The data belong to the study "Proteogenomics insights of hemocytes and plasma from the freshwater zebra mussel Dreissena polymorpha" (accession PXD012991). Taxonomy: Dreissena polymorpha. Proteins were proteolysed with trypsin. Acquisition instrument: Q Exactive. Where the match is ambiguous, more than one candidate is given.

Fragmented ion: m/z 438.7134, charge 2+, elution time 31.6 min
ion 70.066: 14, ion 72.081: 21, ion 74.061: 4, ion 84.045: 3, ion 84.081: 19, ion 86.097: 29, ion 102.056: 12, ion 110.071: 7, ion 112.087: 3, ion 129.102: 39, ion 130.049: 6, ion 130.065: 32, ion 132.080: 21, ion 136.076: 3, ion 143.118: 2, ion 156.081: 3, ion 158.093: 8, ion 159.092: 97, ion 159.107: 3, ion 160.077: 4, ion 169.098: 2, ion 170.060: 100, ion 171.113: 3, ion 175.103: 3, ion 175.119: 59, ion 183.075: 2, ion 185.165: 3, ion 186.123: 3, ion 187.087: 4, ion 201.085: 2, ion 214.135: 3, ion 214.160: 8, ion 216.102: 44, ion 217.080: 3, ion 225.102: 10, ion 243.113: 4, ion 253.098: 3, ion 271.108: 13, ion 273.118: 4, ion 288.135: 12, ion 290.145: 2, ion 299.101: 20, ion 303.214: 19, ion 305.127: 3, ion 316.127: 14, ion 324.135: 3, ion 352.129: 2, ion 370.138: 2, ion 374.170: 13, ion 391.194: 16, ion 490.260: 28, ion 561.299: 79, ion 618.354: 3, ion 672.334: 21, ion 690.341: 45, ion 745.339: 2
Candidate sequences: {"WEAVTDR": "99%"}
Elemental formula: C38H57N11O13 | Calculated monoisotopic mass: 875.4137 Da | Precursor mass error: -1.7 ppm | Explained intensity: 51% | From protein: HMG box domain-containing protein (DPMN_112028, A0A9D4QPJ6) | Neutral mass: 875.412 Da | Stretches of unproven order: none
Identified fragments:
immonium V	72.081
immonium T	74.061
immonium E-H2O	84.045
immonium E	102.056
immonium R-NH3	112.087
internal AV-CO	143.118
y1-NH3	158.093
immonium W	159.092
internal AV	171.113
y1	175.119
internal EA-H2O	183.075
internal EA	201.085
internal TD	217.080
y2-NH3	273.118
a2	288.135
y2	290.145
b2	316.127
y3-NH3	374.170
y3	391.194
y4	490.260
y5	561.299
y6-H2O	672.334
y6	690.341